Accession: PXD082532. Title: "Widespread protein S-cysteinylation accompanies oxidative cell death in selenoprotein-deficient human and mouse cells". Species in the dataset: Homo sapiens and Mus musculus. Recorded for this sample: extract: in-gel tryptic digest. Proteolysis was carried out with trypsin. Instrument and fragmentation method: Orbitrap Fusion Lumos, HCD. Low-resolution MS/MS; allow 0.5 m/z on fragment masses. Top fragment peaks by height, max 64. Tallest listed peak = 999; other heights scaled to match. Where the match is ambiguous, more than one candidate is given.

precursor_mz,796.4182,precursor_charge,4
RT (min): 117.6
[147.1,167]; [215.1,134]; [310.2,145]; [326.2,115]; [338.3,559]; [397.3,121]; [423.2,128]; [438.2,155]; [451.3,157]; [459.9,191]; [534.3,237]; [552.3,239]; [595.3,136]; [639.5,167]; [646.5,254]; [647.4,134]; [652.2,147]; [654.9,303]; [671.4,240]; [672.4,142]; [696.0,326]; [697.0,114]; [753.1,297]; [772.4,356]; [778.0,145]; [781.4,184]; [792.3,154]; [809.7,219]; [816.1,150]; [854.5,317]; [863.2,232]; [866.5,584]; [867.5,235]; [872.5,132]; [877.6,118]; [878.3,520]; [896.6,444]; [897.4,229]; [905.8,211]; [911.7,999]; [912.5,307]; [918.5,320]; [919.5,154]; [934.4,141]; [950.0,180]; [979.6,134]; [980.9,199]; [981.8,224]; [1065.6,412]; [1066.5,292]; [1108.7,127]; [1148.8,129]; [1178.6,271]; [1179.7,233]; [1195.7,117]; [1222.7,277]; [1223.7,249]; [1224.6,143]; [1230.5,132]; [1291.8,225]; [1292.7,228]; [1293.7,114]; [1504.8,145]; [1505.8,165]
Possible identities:
  QLLLTADDRVNPC[Nethylmaleimide]IGGVILFHETLYEK [70%]
  QLLLTADDRVNPC[Nethylmaleimide]IGGVILFHETLYQK via the M+1 peak [30%]
Fragment ions under the best match:
147.1 y1
552.3 y4
1292.7 y10
1505.8 y13
896.6 b16++
338.3 b3-NH3
451.3 b4-NH3
1108.7 b10-NH3
1222.7 b11-NH3
792.3 precursor-H2O++++
1223.7 b11-NH3 isotope
1293.7 y10 isotope